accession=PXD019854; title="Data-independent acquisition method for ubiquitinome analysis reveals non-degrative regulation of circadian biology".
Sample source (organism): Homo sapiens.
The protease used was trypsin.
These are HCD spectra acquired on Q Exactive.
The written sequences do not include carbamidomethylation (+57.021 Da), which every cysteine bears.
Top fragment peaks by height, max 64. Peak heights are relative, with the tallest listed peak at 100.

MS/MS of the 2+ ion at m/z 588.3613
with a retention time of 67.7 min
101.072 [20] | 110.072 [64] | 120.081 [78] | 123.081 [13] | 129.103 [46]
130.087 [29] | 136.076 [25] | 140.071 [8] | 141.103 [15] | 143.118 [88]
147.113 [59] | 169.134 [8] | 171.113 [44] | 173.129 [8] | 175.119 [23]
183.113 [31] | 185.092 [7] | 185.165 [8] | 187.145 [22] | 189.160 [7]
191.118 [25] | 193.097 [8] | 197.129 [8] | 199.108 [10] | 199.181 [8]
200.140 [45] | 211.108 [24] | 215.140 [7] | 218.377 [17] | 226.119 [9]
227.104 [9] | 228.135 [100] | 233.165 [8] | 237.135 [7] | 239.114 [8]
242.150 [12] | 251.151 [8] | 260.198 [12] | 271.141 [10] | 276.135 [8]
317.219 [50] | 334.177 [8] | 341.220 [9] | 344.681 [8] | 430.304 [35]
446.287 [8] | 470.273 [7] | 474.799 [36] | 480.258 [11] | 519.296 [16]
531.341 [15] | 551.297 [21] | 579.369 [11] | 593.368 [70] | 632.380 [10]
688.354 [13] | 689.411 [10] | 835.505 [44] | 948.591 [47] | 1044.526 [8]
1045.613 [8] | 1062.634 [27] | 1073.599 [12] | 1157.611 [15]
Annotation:
ion	m/z
y1 +K	147.11
y2 +L	260.20
y3 +G	317.22
y4 +L	430.30
y5 +Y	593.37
y6 +K[GG]	835.51
y7 +L	948.59
y7++	474.80
y8 +N	1062.63
b2 +IN	228.14
b3 +L	341.22
y1-H2O	129.10
y1-NH3	130.09
y8-NH3	1045.61
b2-NH3	211.11
a2	200.14
int YLG	334.18
int NLK[GG]	470.27
int LK[GG]Y	519.30
int LK[GG]YL	632.38
imm(Y)	136.08
Sequences that fit:
1. INLK[GG]YLGLK | 0.99
PTMs: a diglycine remnant of ubiquitin on K4; Chemical formula: C55H94N14O14; Precursor error: +0.6 ppm; Share of listed intensity explained: 49%; Bond coverage: 8 of 8; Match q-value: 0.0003; Protein match: AP-4 complex subunit epsilon-1 (AP4E1, Q9UPM8)
Another precursor seems to contribute: AVAFQNPQTHVIENLHAAAYR (4+), giving b2 171.11, y1 175.12, b3 242.15, y4 480.26, y5 551.30, y6 688.35, y9 1044.53, y10 1157.61